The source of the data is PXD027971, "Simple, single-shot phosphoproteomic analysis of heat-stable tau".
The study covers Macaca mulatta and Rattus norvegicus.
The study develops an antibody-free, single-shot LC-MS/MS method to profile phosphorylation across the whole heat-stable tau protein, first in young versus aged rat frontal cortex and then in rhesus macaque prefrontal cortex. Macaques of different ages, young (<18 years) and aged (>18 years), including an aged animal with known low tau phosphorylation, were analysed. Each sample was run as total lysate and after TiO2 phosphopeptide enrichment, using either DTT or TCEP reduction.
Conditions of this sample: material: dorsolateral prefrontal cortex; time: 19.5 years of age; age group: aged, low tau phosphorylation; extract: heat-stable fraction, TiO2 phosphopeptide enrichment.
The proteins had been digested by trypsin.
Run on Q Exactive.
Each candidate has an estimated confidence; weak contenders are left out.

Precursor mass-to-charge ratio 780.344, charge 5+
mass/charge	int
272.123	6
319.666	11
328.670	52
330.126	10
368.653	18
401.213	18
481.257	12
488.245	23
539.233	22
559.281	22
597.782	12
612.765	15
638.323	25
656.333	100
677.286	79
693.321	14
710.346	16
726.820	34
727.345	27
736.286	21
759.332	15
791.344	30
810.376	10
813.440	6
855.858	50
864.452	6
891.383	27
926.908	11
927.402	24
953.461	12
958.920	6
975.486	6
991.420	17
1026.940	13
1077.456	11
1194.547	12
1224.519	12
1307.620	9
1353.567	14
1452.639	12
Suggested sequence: RPSPHDEEEFEVEEAAEAQAEPKDGS[+79.9663]PEAPASPER
Confidence: 99%
PTMs: phosphorylation on S26 | Explained intensity: 83% | Bonds covered: 16 of 34 | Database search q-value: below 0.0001 | Residues whose order the peaks leave open: R1-E9, Q19-E21, P22-S26, P27-A29, P33-R35
Fragment annotation: {"internal EAA": 272.12, "y6-H2O^2": 319.67, "y6^2": 328.67, "internal EEA": 330.13, "y3": 401.21, "y4": 488.25, "b9^2": 539.23, "y5": 559.28, "b10^2": 612.77, "y6-H2O": 638.32, "y6": 656.33, "b11^2": 677.29, "y7-NH3": 710.35, "b12^2": 726.82, "y14^2": 759.33, "b13^2": 791.34, "y16-H3PO4^2": 810.38, "b14^2": 855.86, "b15^2": 891.38, "b16^2": 926.91, "b16^2+i": 927.40, "y9": 953.46, "y18^2": 958.92, "b17^2": 991.42, "b18^2": 1026.94, "b9": 1077.46, "b10": 1224.52, "b11": 1353.57, "b12": 1452.64}